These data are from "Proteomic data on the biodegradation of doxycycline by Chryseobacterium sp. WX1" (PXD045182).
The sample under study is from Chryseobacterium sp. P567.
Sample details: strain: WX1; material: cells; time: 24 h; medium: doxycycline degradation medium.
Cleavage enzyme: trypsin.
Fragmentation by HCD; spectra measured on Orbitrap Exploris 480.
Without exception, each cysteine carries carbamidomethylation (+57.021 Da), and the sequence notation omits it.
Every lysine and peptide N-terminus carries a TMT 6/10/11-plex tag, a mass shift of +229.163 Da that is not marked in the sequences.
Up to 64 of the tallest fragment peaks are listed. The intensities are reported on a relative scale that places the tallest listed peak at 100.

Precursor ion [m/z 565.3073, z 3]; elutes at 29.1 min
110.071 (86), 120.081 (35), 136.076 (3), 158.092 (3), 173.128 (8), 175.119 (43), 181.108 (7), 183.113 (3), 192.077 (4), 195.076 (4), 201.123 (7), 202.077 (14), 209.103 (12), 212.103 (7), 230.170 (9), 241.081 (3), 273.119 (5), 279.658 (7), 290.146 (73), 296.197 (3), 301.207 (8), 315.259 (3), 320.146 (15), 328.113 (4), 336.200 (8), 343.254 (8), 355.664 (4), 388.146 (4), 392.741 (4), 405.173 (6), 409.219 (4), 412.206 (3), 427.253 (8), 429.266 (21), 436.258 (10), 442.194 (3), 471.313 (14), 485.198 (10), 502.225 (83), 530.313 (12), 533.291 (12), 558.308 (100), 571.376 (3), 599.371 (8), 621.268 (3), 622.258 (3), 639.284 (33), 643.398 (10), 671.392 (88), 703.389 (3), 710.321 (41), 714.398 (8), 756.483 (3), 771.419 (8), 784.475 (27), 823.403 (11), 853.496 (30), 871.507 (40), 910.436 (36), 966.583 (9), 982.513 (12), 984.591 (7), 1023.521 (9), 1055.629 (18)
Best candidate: AQELISIAHPDDR (99%)
Theoretical neutral mass: 1692.8998 Da
Precursor error: +0.2 ppm
Cleavages seen: 12 of 12
Annotated peaks: {"b3": 558.308, "b4": 671.392, "immonium H": 110.071, "y4": 502.225, "y2": 290.146, "y1": 175.119, "y6": 710.321, "b6": 871.507, "y8": 910.436, "y5": 639.284, "b6-H2O": 853.496, "b5": 784.475, "b2": 429.266, "b8": 1055.629, "y5++": 320.146, "internal AH": 209.103, "a3": 530.313, "y7": 823.403, "y4-NH3": 485.198, "a4": 643.398, "intact tag": 230.170, "y9": 1023.521, "b7-H2O": 966.583, "internal IS-CO": 173.128, "b1": 301.207, "internal IS": 201.123, "b7": 984.591, "internal AH-CO": 181.108, "y3": 405.173, "y2-NH3": 273.119, "y3-NH3": 388.146, "internal SIAH": 409.219, "y6++": 355.664, "internal PDD": 328.113, "a5": 756.483, "y7++": 412.206, "y1-NH3": 158.092, "y5-H2O": 621.268, "internal IS-H2O": 183.113, "y5-NH3": 622.258}